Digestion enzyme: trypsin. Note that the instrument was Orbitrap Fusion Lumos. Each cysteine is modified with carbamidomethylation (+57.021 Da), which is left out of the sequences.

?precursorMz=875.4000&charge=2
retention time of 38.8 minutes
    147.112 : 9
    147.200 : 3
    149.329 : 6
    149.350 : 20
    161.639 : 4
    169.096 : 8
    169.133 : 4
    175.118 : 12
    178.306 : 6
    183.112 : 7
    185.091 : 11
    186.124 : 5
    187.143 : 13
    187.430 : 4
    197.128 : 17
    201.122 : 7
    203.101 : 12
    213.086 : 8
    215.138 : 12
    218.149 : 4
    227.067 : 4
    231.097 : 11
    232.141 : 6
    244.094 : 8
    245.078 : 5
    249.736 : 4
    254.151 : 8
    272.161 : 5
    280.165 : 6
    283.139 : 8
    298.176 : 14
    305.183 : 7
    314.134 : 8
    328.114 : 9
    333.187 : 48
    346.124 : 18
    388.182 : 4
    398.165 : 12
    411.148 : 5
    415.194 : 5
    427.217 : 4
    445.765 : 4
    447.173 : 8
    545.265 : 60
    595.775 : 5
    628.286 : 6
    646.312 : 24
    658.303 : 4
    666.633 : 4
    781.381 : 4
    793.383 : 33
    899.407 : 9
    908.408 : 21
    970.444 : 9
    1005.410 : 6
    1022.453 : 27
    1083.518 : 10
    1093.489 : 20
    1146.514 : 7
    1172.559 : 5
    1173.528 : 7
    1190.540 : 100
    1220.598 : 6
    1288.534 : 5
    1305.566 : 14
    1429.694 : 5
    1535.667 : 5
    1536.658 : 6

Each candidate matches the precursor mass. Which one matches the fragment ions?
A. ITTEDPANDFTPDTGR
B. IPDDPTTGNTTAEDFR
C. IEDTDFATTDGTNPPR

Candidate A. The number of matched b and y ions is 14 for A, 1 for B and 2 for C.

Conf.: very high, 99%
Interpreted peaks: 169.096 -> int. PA; 175.118 -> y(1); 185.091 -> int. DP-CO; 187.143 -> a(2); 197.128 -> b(2)-H2O; 203.101 -> int. TT; 213.086 -> int. DP; 215.138 -> b(2); 227.067 -> int. ED-H2O; 231.097 -> int. TE; 232.141 -> y(2); 245.078 -> int. ED; 283.139 -> int. PAN; 298.176 -> b(3)-H2O; 314.134 -> int. TPD; 328.114 -> int. TED-H2O; 333.187 -> y(3); 346.124 -> int. TED; 398.165 -> int. DPAN; 427.217 -> b(4)-H2O; 447.173 -> int. TTED; 545.265 -> y(5); 595.775 -> y(11)++; 646.312 -> y(6); 793.383 -> y(7); 908.408 -> y(8); 1022.453 -> y(9); 1093.489 -> y(10); 1190.540 -> y(11); 1288.534 -> y(12)-NH3; 1305.566 -> y(12); 1535.667 -> y(14); 1536.658 -> y(14) M+1